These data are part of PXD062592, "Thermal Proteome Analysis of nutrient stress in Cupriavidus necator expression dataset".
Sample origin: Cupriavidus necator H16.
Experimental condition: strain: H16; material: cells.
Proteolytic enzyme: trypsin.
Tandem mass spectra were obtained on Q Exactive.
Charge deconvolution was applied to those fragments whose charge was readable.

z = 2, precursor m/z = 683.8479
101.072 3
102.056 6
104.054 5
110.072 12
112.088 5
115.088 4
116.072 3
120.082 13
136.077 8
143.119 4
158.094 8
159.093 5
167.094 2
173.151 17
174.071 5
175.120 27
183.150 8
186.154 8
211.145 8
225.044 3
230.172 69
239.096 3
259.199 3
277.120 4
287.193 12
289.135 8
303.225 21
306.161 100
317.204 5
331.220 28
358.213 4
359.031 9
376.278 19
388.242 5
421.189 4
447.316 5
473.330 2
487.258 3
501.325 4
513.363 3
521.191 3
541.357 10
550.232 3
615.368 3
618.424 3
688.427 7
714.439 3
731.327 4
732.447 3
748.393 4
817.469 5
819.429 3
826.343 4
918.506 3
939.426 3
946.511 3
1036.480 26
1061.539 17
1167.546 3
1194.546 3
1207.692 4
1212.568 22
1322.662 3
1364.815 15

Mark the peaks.
| m/z | ion |
|---|---|
| 175.12 | y1 |
| 306.16 | y2 |
| 421.19 | y3 |
| 550.23 | y4 |
| 826.34 | y6 |
| 939.43 | y7 |
| 1036.48 | y8 |
| 331.22 | b1 |
| 541.36 | b3 |
| 688.43 | b4 |
| 817.47 | b5 |
| 946.51 | b6 |
| 1061.54 | b7 |
| 158.09 | y1-NH3 |
| 289.14 | y2-NH3 |
| 303.23 | a1 |
| 513.36 | a3 |
| 183.15 | internal-PL-CO |
| 211.15 | internal-PL |
| 277.12 | internal-FE |
| 358.21 | internal-PLF |
| 487.26 | internal-PLFE |
| 521.19 | internal-FEED |
| 731.33 | internal-PLFEED |
| 102.06 | imm E |
| 104.05 | imm M |
| 112.09 | imm R-NH3 |
| 120.08 | imm F |
| 230.17 | whole tag |

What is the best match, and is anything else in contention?
  [+229.1629]-TPLFEEDMR | 0.99